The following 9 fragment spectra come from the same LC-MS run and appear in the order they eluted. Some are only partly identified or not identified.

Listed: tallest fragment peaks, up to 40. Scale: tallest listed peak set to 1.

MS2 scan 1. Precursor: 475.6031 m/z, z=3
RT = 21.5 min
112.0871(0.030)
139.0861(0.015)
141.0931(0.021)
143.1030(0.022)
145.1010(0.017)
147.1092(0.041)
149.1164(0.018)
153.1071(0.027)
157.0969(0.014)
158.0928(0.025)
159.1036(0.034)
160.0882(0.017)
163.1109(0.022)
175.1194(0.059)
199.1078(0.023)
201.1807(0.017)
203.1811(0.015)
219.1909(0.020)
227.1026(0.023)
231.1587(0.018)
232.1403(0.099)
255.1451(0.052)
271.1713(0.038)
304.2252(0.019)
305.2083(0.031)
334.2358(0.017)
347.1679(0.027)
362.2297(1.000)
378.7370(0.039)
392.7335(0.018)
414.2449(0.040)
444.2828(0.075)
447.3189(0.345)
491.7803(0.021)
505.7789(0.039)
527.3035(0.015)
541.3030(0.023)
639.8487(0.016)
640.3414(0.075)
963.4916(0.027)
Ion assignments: y1 +R (175.1194) | y4 +AAP (414.2449) | y6 +PE (640.3414) | y9 +PPE (963.4916) | b1 2+ +[iTRAQ8plex]-R (231.1587) | b4 2+ +PPE (392.7335) | b6 2+ +PE (505.7789) | b7 2+ +A (541.3030) | y1-NH3 (158.0928) | y2-NH3 (255.1451) | b2-NH3 2+ (271.1713) | R-NH3 immonium (112.0871)
Candidates, best first:
1. [iTRAQ8plex]-RPPEPEAAPR picked at isotope +1, 99%

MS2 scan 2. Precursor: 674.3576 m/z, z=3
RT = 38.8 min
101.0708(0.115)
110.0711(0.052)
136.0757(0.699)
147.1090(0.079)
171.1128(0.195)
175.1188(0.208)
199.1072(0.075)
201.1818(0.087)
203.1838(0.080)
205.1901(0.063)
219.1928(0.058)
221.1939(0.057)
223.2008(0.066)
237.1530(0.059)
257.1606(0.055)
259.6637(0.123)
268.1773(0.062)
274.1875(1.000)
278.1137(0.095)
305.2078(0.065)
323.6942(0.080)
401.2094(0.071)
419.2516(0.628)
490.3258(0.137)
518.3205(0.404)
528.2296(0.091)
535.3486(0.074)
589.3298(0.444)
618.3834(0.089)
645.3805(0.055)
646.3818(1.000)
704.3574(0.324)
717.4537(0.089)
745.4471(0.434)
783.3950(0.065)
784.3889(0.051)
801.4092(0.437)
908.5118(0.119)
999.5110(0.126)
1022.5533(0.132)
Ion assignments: y1 +R (175.1188) | y2 +V (274.1875) | y5 +SLD (589.3298) | y6 +N[Deamidated] (704.3574) | y7 +P (801.4092) | y7 2+ (401.2094) | y9 +PT (999.5110) | b1 +[iTRAQ8plex]-N (419.2516) | b2 +V (518.3205) | b3 +Q (646.3818) | b4 +V (745.4471) | b5 +Y (908.5118) | b6 +N (1022.5533) | y2-NH3 (257.1606) | y7-H2O (783.3950) | y7-NH3 (784.3889) | a2 (490.3258) | a3 (618.3834) | a4 (717.4537) | int. PT-CO (171.1128) | int. PT (199.1072) | int. YN (278.1137) | int. PN[Deamidated]SLD (528.2296) | Q immonium (101.0708) | Y immonium (136.0757)
Candidates, best first:
1. [iTRAQ8plex]-NVQVYNPTPN[Deamidated]SLDVR, 99%

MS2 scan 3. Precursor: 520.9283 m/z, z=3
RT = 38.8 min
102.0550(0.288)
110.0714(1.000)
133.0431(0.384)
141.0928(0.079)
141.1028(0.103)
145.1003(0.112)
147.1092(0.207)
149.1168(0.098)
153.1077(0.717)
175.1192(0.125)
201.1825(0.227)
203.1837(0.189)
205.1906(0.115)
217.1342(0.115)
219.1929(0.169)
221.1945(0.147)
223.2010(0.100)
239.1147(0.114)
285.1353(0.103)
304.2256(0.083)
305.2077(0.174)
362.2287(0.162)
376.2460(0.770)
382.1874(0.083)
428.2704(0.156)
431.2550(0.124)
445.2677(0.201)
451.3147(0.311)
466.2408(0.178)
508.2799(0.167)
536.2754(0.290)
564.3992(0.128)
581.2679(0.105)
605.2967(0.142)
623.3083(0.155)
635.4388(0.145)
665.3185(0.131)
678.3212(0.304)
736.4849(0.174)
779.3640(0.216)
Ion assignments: y1 +R (175.1192) | y3 +QY (466.2408) | y4 +D (581.2679) | y5 +P (678.3212) | b2 +[iTRAQ8plex]-GC[Propionamide] (536.2754) | b3 +S (623.3083) | b3-H2O (605.2967) | a2 (508.2799)
Candidates, best first:
1. [iTRAQ8plex]-GC[Propionamide]SFLPDQYR, 75%

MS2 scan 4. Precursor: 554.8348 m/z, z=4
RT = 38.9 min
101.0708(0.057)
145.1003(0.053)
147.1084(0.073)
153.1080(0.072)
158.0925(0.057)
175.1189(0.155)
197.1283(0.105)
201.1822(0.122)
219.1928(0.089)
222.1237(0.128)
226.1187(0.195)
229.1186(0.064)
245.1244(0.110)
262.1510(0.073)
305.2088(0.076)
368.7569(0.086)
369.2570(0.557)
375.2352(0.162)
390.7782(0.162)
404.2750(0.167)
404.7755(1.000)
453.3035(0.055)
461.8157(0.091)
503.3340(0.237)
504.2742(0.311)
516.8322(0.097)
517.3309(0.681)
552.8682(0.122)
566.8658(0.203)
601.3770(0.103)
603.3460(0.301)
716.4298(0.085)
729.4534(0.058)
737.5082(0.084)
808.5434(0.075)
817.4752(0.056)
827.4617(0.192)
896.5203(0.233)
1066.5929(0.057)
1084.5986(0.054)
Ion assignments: y1 +R (175.1189) | y2 +S (262.1510) | y3 +I (375.2352) | y4 +E (504.2742) | y5 +V (603.3460) | y6 +L (716.4298) | y7 +T (817.4752) | y10 +S[Dehydrated]TP (1084.5986) | b1 +[iTRAQ8plex]-K[iTRAQ8plex] (737.5082) | b1 2+ (369.2570) | b2 +A (808.5434) | b2 2+ (404.7755) | b3 2+ +P (453.3035) | b4 2+ +Q (517.3309) | b5 2+ +V (566.8658) | b6 2+ +S[Dehydrated] (601.3770) | y1-NH3 (158.0925) | y2-NH3 (245.1244) | y8-H2O (896.5203) | y10-H2O (1066.5929) | int. PQ (226.1187) | int. VE (229.1186) | Q immonium (101.0708) | cleaved tag (305.2088)
Candidates, best first:
1. [iTRAQ8plex]-K[iTRAQ8plex]APQVS[Dehydrated]TPTLVEISR, 70%
2. [iTRAQ8plex]-K[iTRAQ8plex]APQVST[Dehydrated]PTLVEISR, 10%
3. [iTRAQ8plex]-K[iTRAQ8plex]APQVSTPT[Dehydrated]LVEISR, 5%
Same sequence; the site is what is uncertain.

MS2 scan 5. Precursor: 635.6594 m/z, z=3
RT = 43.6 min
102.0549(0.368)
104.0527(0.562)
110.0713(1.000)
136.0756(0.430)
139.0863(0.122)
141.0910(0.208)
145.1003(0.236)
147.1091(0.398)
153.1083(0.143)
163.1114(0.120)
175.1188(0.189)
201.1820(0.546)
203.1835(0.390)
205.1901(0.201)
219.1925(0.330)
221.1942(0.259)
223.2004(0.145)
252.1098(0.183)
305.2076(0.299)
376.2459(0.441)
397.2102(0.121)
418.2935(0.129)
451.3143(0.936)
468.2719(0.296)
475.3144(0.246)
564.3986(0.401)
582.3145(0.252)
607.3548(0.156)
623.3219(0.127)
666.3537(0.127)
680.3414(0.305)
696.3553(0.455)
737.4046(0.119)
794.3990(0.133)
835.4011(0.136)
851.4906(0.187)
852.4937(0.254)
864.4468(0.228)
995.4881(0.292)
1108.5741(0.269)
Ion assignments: y1 +R (175.1188) | y6 (666.3537) | y7 +A (737.4046) | b1 +[iTRAQ8plex]-A (376.2459) | b5 (835.4011) | E immonium (102.0549) | Y immonium (136.0756)
Candidates, best first:
1. [iTRAQ8plex]-ANN[Deamidated]TEYGLASGVFTR, 25%
2. [iTRAQ8plex]-AN[Deamidated]NTEYGLASGVFTR, 20%
Same sequence; the site is what is uncertain.

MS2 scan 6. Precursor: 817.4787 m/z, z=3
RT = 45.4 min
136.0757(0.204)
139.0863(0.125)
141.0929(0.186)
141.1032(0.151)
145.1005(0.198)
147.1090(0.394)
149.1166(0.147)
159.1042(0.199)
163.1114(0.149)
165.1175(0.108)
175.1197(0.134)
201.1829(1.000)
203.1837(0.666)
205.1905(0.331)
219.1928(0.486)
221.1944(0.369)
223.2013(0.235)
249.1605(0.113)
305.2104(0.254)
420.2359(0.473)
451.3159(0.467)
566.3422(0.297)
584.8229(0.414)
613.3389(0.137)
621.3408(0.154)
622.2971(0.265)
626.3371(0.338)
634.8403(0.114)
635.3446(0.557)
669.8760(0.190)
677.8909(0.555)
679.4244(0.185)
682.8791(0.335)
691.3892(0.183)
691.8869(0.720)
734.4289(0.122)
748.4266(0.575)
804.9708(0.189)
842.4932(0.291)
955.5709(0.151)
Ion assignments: y1 +K[iTRAQ8plex] (451.3159) | y2 +D (566.3422) | y3 +L (679.4244) | y4 +Y (842.4932) | y5 +I (955.5709) | b1 +[iTRAQ8plex]-D (420.2359) | b3 +SN[Deamidated] (622.2971) | b5 2+ +K[iTRAQ8plex]N (584.8229) | b6 2+ +T (635.3446) | b7 2+ +L (691.8869) | b8 2+ +I (748.4266) | b9 2+ +I (804.9708) | b6-H2O 2+ (626.3371) | b7-H2O 2+ (682.8791) | Y immonium (136.0757) | cleaved tag (305.2104)
Candidates, best first:
1. [iTRAQ8plex]-DSN[Deamidated]K[iTRAQ8plex]NTLIIYLDK[iTRAQ8plex], 90%
2. [iTRAQ8plex]-DSNK[iTRAQ8plex]N[Deamidated]TLIIYLDK[iTRAQ8plex], 10%
Same sequence; the site is what is uncertain.

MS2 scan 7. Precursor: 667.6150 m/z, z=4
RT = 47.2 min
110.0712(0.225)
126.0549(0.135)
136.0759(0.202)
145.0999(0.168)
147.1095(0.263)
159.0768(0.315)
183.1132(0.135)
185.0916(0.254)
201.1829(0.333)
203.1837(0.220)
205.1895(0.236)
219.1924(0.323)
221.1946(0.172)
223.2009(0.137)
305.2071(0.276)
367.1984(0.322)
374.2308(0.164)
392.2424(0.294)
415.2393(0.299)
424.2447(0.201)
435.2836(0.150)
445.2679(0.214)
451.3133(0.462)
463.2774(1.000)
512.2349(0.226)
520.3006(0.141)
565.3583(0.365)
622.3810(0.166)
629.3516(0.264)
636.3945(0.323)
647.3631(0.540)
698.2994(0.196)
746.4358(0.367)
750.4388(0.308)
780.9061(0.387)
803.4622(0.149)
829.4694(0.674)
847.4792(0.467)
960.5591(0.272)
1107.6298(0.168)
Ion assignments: y1 +K[iTRAQ8plex] (451.3133) | y2 +N (565.3583) | y3 +A (636.3945) | y4 +N (750.4388) | y11 2+ (780.9061) | b1 +[iTRAQ8plex]-S (392.2424) | b2 +A (463.2774) | b4 +PS (647.3631) | b5 +V (746.4358) | b6 +T (847.4792) | b7 +L (960.5591) | b8 +F (1107.6298) | b2-H2O (445.2679) | b4-H2O (629.3516) | b6-H2O (829.4694) | a2 (435.2836) | int. PS (185.0916) | int. PPSTE[Carbamidomethyl]E (698.2994)
Candidates, best first:
1. [iTRAQ8plex]-SAPSVTLFPPSTE[Carbamidomethyl]ELNANK[iTRAQ8plex], 35%
2. [iTRAQ8plex]-SAPSVTLFPPSTEE[Carbamidomethyl]LNANK[iTRAQ8plex], 35%
Same sequence; the site is what is uncertain.

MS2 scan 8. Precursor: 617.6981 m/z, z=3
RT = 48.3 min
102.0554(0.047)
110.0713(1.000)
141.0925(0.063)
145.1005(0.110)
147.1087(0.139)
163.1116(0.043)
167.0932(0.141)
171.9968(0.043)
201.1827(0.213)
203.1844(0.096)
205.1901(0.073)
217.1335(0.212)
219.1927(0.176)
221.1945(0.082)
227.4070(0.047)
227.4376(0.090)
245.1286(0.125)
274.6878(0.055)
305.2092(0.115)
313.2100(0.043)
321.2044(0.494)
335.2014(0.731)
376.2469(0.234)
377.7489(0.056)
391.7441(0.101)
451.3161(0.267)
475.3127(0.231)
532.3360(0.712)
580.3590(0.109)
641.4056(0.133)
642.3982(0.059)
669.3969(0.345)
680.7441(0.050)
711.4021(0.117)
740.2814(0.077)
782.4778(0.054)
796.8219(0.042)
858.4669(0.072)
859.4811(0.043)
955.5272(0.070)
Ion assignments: y1 +K[iTRAQ8plex] (451.3161) | y2 +E (580.3590) | y3 +M (711.4021) | y4 +F (858.4669) | y5 +P (955.5272) | b1 +[iTRAQ8plex]-A (376.2469) | b2 +V (475.3127) | b3 +G (532.3360) | b4 +H (669.3969) | b4 2+ (335.2014) | b5 +L (782.4778) | b5 2+ (391.7441) | a4 (641.4056) | int. PF-CO (217.1335) | int. PF (245.1286) | E immonium (102.0554) | H immonium (110.0713) | cleaved tag (305.2092)
Candidates, best first:
1. [iTRAQ8plex]-AVGHLIPFMEK[iTRAQ8plex] picked at isotope +1, 99%

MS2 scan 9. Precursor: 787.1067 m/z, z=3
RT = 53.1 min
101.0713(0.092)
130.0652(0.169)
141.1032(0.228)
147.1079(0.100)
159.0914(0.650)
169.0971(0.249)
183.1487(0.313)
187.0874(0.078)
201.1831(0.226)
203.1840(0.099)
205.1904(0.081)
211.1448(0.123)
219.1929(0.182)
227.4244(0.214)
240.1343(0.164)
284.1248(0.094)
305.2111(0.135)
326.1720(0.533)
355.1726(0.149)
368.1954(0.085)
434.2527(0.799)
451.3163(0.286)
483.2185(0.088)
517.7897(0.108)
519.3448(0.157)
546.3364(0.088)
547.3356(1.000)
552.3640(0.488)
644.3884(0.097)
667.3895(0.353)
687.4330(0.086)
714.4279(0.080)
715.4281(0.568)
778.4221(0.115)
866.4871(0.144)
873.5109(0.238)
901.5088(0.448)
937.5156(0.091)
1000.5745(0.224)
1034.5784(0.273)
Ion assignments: y1 +K[iTRAQ8plex] (451.3163) | y2 +T (552.3640) | y3 +N[Deamidated] (667.3895) | y5 +AQ (866.4871) | y6 +A (937.5156) | y7 +P (1034.5784) | y7 2+ (517.7897) | b1 +[iTRAQ8plex]-E (434.2527) | b2 +I (547.3356) | b3 +P (644.3884) | b4 +A (715.4281) | b5 +W (901.5088) | b6 +V (1000.5745) | y4-NH3 (778.4221) | a2 (519.3448) | a4 (687.4330) | a5 (873.5109) | int. PA-CO (141.1032) | int. PA (169.0971) | int. IP-CO (183.1487) | int. IP (211.1448) | int. PAA (240.1343) | int. DPA (284.1248) | int. PLD (326.1720) | int. PAW (355.1726) | int. PAAQN[Deamidated] (483.2185) | Q immonium (101.0713) | W immonium (159.0914) | cleaved tag (305.2111)
Candidates, best first:
1. [iTRAQ8plex]-EIPAWVPLDPAAQN[Deamidated]TK[iTRAQ8plex], 99%

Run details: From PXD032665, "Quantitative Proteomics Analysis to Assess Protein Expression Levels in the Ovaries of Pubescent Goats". Sample from Capra hircus. The sample: strain: Anhui white goat; material: ovary; itraq mix: prepubertal and pubertal ovaries. The proteins were cleaved with trypsin. MS used: Q Exactive HF.